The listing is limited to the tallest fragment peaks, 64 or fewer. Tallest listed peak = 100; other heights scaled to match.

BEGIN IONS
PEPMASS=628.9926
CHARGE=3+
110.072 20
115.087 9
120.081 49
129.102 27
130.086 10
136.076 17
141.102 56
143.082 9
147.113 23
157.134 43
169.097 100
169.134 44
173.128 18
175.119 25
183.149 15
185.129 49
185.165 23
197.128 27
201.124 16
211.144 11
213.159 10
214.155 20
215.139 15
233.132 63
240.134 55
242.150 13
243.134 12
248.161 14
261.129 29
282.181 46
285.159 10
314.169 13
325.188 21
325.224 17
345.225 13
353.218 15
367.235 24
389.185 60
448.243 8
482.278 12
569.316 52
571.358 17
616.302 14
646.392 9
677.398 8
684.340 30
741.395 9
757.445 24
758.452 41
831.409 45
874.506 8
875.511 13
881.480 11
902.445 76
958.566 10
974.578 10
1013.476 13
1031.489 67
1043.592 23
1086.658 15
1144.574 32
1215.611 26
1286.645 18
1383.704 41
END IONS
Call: M(ox)LQLPAALEAFDSHGLR (0.99)
Modifications: oxidation on M1 | Error: -0.2 ppm | Matched intensity: 73% | Order not shown by the fragments: M1-L2, G15-L16
Identified fragments: 175.119 = y1, 345.225 = y3, 482.278 = y4, 569.316 = y5, 285.159 = y5^2, 684.340 = y6, 831.409 = y7, 902.445 = y8, 1031.489 = y9, 1144.574 = y10, 1215.611 = y11, 1286.645 = y12, 1383.704 = y13, 261.129 = b2, 389.185 = b3, 741.395 = b7, 1013.476 = y9-18, 197.128 = b2-64, 325.188 = b3-64, 677.398 = b7-64, 233.132 = a2, 115.087 = int. AA-28, 141.102 = int. PA-28, 143.082 = int. AA, 157.134 = int. AL-28, 169.097 = int. PA, 183.149 = int. LP-28, 185.129 = int. AL, 211.144 = int. LP, 214.155 = int. LQ-28, 215.139 = int. LE-28, 240.134 = int. PAA, 242.150 = int. LQ, 243.134 = int. LE, 282.181 = int. LPA, 314.169 = int. ALE, 353.218 = int. LPAA, 110.072 = imm. H, 120.081 = imm. F

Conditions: Species in the dataset: Spodoptera frugiperda and Trichoplusia ni. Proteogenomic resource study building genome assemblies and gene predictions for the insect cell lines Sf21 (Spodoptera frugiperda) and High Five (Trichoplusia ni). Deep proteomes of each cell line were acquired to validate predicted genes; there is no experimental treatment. Experimental condition: strain: Sf21; material: cells; extract: tryptic peptides, high pH reversed-phase prefractionated; method: MaxQuant Andromeda peak list, HCD FTMS. Enzyme: trypsin. Processing: isotope clusters collapsed and converted to charge 1; other peaks left as measured.